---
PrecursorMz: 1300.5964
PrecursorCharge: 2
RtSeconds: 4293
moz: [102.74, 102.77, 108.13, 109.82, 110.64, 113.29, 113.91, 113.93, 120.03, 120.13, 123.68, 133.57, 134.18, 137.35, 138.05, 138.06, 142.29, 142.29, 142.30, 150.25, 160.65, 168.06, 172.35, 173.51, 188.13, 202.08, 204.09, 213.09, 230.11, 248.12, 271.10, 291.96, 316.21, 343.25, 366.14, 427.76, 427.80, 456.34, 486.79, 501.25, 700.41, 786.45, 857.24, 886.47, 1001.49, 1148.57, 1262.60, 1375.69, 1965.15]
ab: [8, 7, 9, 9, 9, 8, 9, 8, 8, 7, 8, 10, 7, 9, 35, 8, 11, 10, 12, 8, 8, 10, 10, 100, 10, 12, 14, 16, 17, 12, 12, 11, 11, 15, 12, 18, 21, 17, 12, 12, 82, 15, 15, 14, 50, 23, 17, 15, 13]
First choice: [TMT6plex]-LLEDGEDFNLGDALDSSNSMQT
Reliability: 90%
Mods: a TMT 6/10/11-plex tag on the N-terminus
Precursor mass error: -0.6 ppm
Share of listed intensity explained: 33%
Backbone bonds with an ion: 9 of 21
Source protein: Keratin, type I cytoskeletal 18 (KRT18, P05783)
Residues: 383-404
Organism: Homo sapiens
Neutral mass: 2599.178 Da
Specificity: one end was not made by the enzyme
Residues whose order the peaks leave open: E3-D4, G5-E6, G11-M20, Q21-T22
Annotation: [(248.12, "y(2)"), (343.25, "b(1)"), (456.34, "b(2)"), (700.41, "b(4)"), (886.47, "b(6)"), (1001.49, "b(7)"), (1148.57, "b(8)"), (1262.60, "b(9)"), (1375.69, "b(10)"), (230.11, "y(2)-H2O")]

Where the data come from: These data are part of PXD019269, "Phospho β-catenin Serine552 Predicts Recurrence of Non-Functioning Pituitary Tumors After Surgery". Taxon: Homo sapiens. SDS lysis of frozen tumour tissue, pooling per subgroup, trypsin digestion, TMT 4-plex labelling, basic pH RP fractionation into 12 fractions, TiO2 phosphopeptide enrichment; nanoLC-MS/MS on Orbitrap Fusion/Velos, HCD, data-dependent. Conditions of this sample: material: pituitary tumour tissue; clinical group: non-functioning pituitary tumour; extract: TiO2 phosphopeptide enrichment; tmt channels: non-invasive/non-recurrent (126), invasive (127, 129), recurrent (130); fraction: bRPLC fraction 12. Digest: trypsin. Ions fragmented via HCD.